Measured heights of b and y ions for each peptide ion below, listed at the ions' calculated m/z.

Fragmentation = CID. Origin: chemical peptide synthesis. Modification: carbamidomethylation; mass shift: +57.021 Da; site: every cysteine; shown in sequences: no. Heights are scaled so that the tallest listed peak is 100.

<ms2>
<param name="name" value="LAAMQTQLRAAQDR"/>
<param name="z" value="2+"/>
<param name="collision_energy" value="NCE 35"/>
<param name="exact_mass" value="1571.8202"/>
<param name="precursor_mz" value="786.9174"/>
<MZ>256.166 290.146 387.206 415.236 418.204 479.265 489.242 507.282 515.265 529.789 542.800 560.279 578.319 593.818 616.312 642.348 659.338 694.857 699.862 716.380 730.375 744.371 829.464 857.455 957.522 1013.556 1058.570 1084.593 1155.630 1283.689 1398.716</MZ>
<height>6.0 2.0 2.0 1.0 4.0 2.0 10.0 1.0 3.0 3.0 5.0 25.0 2.0 3.0 2.0 2.0 7.0 12.0 15.0 3.0 6.0 4.0 2.0 3.0 1.0 17.0 1.0 7.0 10.0 6.0 100.0</height>
<ann>"b3" "y2" "b4" "y7 2+" "y3" "y8 2+" "y4" "b9 2+" "b5" "y9 2+" "b10 2+" "y5" "b11 2+" "y10 2+" "b6" "b12 2+" "y11 2+" "y12 2+" "b13 2+" "y6" "y13 2+" "b7" "y7" "b8" "y8" "b9" "y9" "b10" "b11" "b12" "b13"</ann>
</ms2>

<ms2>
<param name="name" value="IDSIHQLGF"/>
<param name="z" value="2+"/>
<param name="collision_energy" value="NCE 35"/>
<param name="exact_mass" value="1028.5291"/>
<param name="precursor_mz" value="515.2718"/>
<MZ>166.086 223.108 229.118 316.150 336.192 347.680 401.216 404.222 429.234 432.732 458.730 464.250 566.293 601.309 694.352 714.393 801.425 807.436 864.457 916.452</MZ>
<height>29.3 57.3 32.0 6.7 6.7 1.3 17.3 5.3 5.3 20.0 4.0 10.7 14.7 28.0 17.3 8.0 86.7 100.0 57.3 24.0</height>
<ann>"y1" "y2" "b2" "b3" "y3" "b6 2+" "y7 2+" "b7 2+" "b4" "b8 2+" "y8 2+" "y4" "b5" "y5" "b6" "y6" "y7" "b7" "b8" "y8"</ann>
</ms2>

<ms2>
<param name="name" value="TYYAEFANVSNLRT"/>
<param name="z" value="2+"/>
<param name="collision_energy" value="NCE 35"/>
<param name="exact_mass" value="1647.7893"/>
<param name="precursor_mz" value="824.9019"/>
<MZ>265.118 276.167 389.251 402.222 428.182 499.219 503.294 511.275 575.796 590.326 628.261 689.394 692.846 765.373 774.378 775.330 803.437 846.367 874.474 960.410 1021.543 1059.478 1146.510 1150.585 1221.622 1260.553 1373.637 1384.686</MZ>
<height>1.0 5.0 8.0 1.0 2.0 2.0 10.0 1.0 1.0 26.0 6.0 6.0 11.0 100.0 14.0 9.0 29.0 5.0 10.0 3.0 10.0 18.0 6.0 5.0 2.0 6.0 9.0 2.0</height>
<ann>"b2" "y2" "y3" "y7 2+" "b3" "b4" "y4" "y9 2+" "y10 2+" "y5" "b5" "y6" "y12 2+" "b13 2+" "y13 2+" "b6" "y7" "b7" "y8" "b8" "y9" "b9" "b10" "y10" "y11" "b11" "b12" "y12"</ann>
</ms2>

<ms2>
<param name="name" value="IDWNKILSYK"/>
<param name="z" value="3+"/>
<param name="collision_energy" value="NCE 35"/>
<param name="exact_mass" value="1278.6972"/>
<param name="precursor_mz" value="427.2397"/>
<MZ>147.113 199.108 229.118 255.650 310.176 312.192 329.171 376.239 385.713 397.208 415.198 433.261 442.255 485.771 510.292 526.300 529.241 567.303 583.814 623.376 657.336 770.420</MZ>
<height>2.0 4.0 14.0 19.0 6.0 17.0 40.0 8.0 42.0 74.0 13.0 3.0 15.0 4.0 100.0 30.0 2.0 1.0 32.0 34.0 24.0 17.0</height>
<ann>"y1" "y3 2+" "b2" "y4 2+" "y2" "y5 2+" "b5 2+" "y6 2+" "b6 2+" "y3" "b3" "y7 2+" "b7 2+" "b8 2+" "y4" "y8 2+" "b4" "b9 2+" "y9 2+" "y5" "b5" "b6"</ann>
</ms2>

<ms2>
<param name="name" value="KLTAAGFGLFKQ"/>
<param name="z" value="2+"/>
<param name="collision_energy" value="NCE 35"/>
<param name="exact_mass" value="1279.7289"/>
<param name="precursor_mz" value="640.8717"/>
<MZ>242.186 275.171 343.234 414.271 422.240 430.255 485.308 503.790 520.282 535.324 542.330 567.837 576.824 592.345 689.398 739.414 746.420 796.435 859.504 867.472 938.509 1006.572 1039.557 1134.667 1152.641</MZ>
<height>7.0 12.0 4.0 7.0 14.0 4.0 14.0 2.0 1.0 4.0 5.0 18.0 12.0 17.0 15.0 6.0 7.0 29.0 44.0 22.0 19.0 100.0 52.0 58.0 26.0</height>
<ann>"b2" "y2" "b3" "b4" "y3" "b9 2+" "b5" "b10 2+" "y10 2+" "y4" "b6" "b11 2+" "y11 2+" "y5" "b7" "y6" "b8" "y7" "b9" "y8" "y9" "b10" "y10" "b11" "y11"</ann>
</ms2>

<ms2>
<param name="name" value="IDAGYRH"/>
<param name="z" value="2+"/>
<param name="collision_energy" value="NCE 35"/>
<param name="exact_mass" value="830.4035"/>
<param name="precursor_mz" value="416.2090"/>
<MZ>156.077 229.118 266.635 300.155 302.154 312.178 338.674 357.177 359.667 475.241 520.240 532.263 603.300 676.341 718.327</MZ>
<height>10.0 33.0 3.0 7.0 100.0 6.0 3.0 1.0 23.0 8.0 1.0 25.0 55.0 15.0 16.0</height>
<ann>"y1" "b2" "y4 2+" "b3" "y5 2+" "y2" "b6 2+" "b4" "y6 2+" "y3" "b5" "y4" "y5" "b6" "y6"</ann>
</ms2>

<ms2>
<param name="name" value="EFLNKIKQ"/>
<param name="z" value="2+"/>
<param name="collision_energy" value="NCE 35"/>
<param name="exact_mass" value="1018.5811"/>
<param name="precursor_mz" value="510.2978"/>
<MZ>147.076 258.679 275.171 277.118 372.242 388.255 445.777 516.350 630.393 632.340 743.477 745.424 873.519</MZ>
<height>33.3 16.7 66.7 33.3 50.0 33.3 66.7 33.3 83.3 16.7 83.3 83.3 100.0</height>
<ann>"y1" "y4 2+" "y2" "b2" "y6 2+" "y3" "y7 2+" "y4" "y5" "b5" "y6" "b6" "b7"</ann>
</ms2>

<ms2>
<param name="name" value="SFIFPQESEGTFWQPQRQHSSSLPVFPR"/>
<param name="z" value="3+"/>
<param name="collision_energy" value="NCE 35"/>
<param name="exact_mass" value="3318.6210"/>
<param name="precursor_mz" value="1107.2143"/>
<MZ>348.192 495.260 615.361 705.884 815.477 818.439 882.469 902.509 975.508 989.541 1049.042 1065.489 1126.600 1128.077 1166.051 1192.598 1209.567 1236.114 1300.636 1413.191 1486.726 1543.268 1684.764</MZ>
<height>2.0 1.0 4.0 2.0 1.0 22.0 6.0 2.0 6.0 4.0 2.0 1.0 1.0 4.0 4.0 4.0 2.0 15.0 8.0 100.0 16.0 1.0 2.0</height>
<ann>"b3" "b4" "y5" "y12 2+" "y7" "y14 2+" "y15 2+" "y8" "y16 2+" "y9" "y17 2+" "b9" "y10" "y19 2+" "b19 2+" "y20 2+" "b20 2+" "y21 2+" "y22 2+" "y24 2+" "y25 2+" "y26 2+" "b14"</ann>
</ms2>